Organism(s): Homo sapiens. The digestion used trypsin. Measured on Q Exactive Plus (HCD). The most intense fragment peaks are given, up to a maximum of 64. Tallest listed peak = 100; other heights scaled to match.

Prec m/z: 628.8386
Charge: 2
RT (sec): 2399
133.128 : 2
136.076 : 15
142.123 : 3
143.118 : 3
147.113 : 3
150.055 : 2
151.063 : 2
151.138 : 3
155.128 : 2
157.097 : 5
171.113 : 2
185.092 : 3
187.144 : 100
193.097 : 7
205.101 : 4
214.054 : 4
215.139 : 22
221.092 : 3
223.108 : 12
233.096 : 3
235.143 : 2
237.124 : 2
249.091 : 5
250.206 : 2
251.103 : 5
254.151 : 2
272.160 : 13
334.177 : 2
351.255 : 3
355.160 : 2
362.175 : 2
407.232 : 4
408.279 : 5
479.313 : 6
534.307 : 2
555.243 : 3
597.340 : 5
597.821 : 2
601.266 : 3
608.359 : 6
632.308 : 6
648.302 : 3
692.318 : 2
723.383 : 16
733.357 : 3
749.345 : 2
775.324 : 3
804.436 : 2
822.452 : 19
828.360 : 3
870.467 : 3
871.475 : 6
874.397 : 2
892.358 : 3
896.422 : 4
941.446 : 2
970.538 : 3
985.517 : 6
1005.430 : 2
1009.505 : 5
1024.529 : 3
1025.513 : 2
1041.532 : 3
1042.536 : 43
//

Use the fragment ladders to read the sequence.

Taking the precursor at m/z 628.8386 with its charge of 2+, we get a neutral mass of 1255.663 Da.

y series, read from the C-terminus, beginning at water plus a proton (19.018):
y1 151.138: +132.120 = K(+4.03)
y2 250.206: +99.068 = V
y3 351.255: +101.049 = T
y4 408.279: +57.024 = G
y5 479.313: +71.034 = A
y6 608.359: +129.046 = E
y7 723.383: +115.024 = D
y8 822.452: +99.069 = V
y9 985.517: +163.065 = Y
y10 1042.536: +57.019 = G
The last y ion falls 214.13 short of MH+, which corresponds to a gap that could be L/I + T

From the N-terminus, the b series, with one proton (1.007) as its origin:
b2 215.139: +214.132 = a gap that could be L/I + T
b3 272.160: +57.021 = G

What the steps support is (214.132 Da)GYVDEAGTVK(+4); they leave the rest open.

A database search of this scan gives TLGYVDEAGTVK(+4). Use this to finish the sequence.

The gap of 214.132 is TL, calculated 214.132.
Its calculated mass is 1255.660 Da, and the precursor gives 1255.663.

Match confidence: 99%
Annotation: 133.13 [y1-18]; 136.08 [imm Y]; 143.12 [internal LG-28]; 151.14 [y1]; 171.11 [internal LG]; 187.14 [a2]; 193.10 [internal GY-28]; 215.14 [b2]; 221.09 [internal GY]; 250.21 [y2]; 254.15 [b3-18]; 272.16 [b3]; 334.18 [internal LGY]; 351.26 [y3]; 408.28 [y4]; 479.31 [y5]; 608.36 [y6]; 723.38 [y7]; 804.44 [y8-18]; 822.45 [y8]; 985.52 [y9]; 1024.53 [y10-18]; 1025.51 [y10-17]; 1042.54 [y10]